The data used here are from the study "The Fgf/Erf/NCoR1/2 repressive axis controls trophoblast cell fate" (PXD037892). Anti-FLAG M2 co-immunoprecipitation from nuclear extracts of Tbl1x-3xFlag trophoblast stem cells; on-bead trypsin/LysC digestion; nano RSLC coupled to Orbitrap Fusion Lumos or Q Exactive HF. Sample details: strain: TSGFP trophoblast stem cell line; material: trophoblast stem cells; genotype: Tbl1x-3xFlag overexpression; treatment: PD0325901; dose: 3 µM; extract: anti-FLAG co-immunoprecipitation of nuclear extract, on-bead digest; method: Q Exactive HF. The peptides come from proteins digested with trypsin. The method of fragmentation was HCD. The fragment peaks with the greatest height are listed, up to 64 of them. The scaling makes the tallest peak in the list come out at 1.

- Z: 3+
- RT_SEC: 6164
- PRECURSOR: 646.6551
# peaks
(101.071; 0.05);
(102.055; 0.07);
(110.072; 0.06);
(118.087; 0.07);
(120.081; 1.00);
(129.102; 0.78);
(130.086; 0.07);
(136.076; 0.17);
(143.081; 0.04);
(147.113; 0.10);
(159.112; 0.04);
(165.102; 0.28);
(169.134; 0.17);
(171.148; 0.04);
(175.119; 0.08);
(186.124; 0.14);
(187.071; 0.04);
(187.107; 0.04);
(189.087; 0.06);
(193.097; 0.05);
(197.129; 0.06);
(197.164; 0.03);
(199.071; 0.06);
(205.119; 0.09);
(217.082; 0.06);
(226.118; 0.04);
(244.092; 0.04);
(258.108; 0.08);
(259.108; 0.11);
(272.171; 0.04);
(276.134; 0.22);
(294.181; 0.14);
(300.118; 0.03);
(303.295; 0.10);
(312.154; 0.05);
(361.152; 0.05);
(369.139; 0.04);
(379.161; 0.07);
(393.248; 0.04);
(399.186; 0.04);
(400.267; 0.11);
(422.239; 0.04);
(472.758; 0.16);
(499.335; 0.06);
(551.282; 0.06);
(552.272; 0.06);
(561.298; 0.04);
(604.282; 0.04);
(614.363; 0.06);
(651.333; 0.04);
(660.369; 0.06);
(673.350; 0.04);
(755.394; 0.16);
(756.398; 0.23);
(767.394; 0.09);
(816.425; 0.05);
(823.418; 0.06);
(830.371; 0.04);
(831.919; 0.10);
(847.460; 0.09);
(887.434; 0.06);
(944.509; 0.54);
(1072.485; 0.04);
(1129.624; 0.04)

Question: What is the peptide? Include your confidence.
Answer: {"FQESTSEGKPPLEDVFK": "99%"}

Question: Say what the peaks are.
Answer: 147.11 y1, 294.18 y2, 393.25 y3, 197.13 y3 2+, 847.46 y7, 944.51 y8, 472.76 y8 2+, 1129.62 y10, 673.35 y12 2+, 767.39 y14 2+, 831.92 y15 2+, 276.13 b2, 129.10 y1-H2O, 130.09 y1-NH3, 259.11 b2-NH3, 186.12 GK internal, 187.07 EG internal, 189.09 ST internal, 199.07 ES-H2O internal, 217.08 ES internal, 258.11 QE internal, 651.33 PPLEDV internal, 101.07 imm(Q), 102.06 imm(E), 120.08 imm(F)

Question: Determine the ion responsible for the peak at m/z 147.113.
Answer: m/z 147.113 corresponds to y1, i.e. the last residue (K), charge 1+.

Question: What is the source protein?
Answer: RNA binding motif protein 6 (Rbm6, S4R1W5), residues 860 to 876.